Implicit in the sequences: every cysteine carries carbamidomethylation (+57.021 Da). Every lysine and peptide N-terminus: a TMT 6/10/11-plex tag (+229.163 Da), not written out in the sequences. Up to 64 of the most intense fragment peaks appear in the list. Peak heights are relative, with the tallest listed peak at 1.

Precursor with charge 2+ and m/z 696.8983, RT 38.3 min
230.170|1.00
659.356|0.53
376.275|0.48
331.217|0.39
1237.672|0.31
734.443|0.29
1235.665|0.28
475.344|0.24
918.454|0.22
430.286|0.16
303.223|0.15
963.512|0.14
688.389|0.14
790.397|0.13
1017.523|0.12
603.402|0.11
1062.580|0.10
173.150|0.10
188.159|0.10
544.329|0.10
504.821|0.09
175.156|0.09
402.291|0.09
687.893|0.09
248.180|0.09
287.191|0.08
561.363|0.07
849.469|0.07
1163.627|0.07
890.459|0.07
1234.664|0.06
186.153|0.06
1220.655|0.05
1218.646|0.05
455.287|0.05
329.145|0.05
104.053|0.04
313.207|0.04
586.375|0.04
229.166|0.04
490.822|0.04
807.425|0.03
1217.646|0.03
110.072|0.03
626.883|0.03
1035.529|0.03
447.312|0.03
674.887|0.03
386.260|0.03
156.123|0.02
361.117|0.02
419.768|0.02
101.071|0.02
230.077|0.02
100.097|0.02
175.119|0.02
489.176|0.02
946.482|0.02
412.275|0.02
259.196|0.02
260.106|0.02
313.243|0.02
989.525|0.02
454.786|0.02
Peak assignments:
m/z 376.275: y1 +K
m/z 475.344: y2 +V
m/z 603.402: y3 +Q
m/z 734.443: y4 +M
m/z 849.469: y5 +D
m/z 963.512: y6 +N
m/z 1062.580: y7 +V
m/z 331.217: b1 +T
m/z 430.286: b2 +V
m/z 544.329: b3 +N
m/z 659.356: b4 +D
m/z 790.397: b5 +M
m/z 918.454: b6 +Q
m/z 1017.523: b7 +V
m/z 586.375: y3-17
m/z 946.482: y6-17
m/z 412.275: b2-18
m/z 303.223: a1
m/z 402.291: a2
m/z 890.459: a6
m/z 989.525: a7
m/z 687.893: prec-18^2+
m/z 688.389: prec-17^2+
m/z 230.077: internal-ND
m/z 260.106: internal-MQ
m/z 329.145: internal-VND
m/z 361.117: internal-NDM
m/z 489.176: internal-NDMQ
m/z 101.071: Q immonium
m/z 104.053: M immonium
m/z 230.170: intact tag
Peptide: TVNDMQVK
Certainty: high, 99%
Mass error: -2.0 ppm | Bond coverage: 7 of 7 | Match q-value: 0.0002 | Source protein: Actinin alpha 4 (ACTN4, A0A669F440) | Protein's organism: Oreochromis niloticus

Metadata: Source organism: Oreochromis niloticus niloticus. Sample conditions: fraction: 10. enzyme=trypsin. Acquisition details: instrument Q Exactive, fragmentation HCD.